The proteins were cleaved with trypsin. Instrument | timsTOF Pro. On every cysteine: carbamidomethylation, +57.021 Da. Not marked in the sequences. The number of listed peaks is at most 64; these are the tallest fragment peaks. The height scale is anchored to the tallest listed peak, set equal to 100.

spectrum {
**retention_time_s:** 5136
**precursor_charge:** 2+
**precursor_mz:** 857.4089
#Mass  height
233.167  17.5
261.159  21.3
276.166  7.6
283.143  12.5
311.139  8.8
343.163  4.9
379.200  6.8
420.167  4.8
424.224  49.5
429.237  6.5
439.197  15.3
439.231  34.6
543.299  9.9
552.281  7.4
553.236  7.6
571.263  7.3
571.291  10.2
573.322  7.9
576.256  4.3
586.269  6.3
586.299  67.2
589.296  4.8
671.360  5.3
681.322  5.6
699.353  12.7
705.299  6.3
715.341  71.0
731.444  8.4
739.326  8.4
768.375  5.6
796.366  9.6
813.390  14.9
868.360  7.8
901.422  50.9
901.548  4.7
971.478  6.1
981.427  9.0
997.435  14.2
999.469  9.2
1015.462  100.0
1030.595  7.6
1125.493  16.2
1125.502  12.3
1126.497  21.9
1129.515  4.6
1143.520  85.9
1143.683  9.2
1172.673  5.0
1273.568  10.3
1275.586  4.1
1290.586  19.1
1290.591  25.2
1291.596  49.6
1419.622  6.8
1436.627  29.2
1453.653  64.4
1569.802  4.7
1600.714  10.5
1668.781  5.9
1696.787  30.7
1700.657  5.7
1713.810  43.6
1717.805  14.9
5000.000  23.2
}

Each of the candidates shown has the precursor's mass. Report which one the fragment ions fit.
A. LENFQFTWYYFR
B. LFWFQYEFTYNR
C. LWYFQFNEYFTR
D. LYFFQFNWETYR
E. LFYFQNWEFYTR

It is E, LFYFQNWEFYTR.

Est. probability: 0.99
Identified fragments:
* 276.166 = y2
* 439.231 = y3
* 586.299 = y4
* 715.341 = y5
* 901.422 = y6
* 1015.462 = y7
* 1143.520 = y8
* 1290.591 = y9
* 1453.653 = y10
* 1600.714 = y11
* 261.159 = b2
* 424.224 = b3
* 571.291 = b4
* 699.353 = b5
* 813.390 = b6
* 999.469 = b7
* 1275.586 = b9
* 1125.502 = y8-H2O
* 1126.497 = y8-NH3
* 1273.568 = y9-NH3
* 1436.627 = y10-NH3
* 796.366 = b6-NH3
* 233.167 = a2
* 543.299 = a4
* 971.478 = a7
* 1713.810 = prec
* 283.143 = int FY-CO
* 311.139 = int FY
* 439.197 = int YFQ
* 553.236 = int YFQN
* 576.256 = int FQNW
* 586.269 = int FYFQ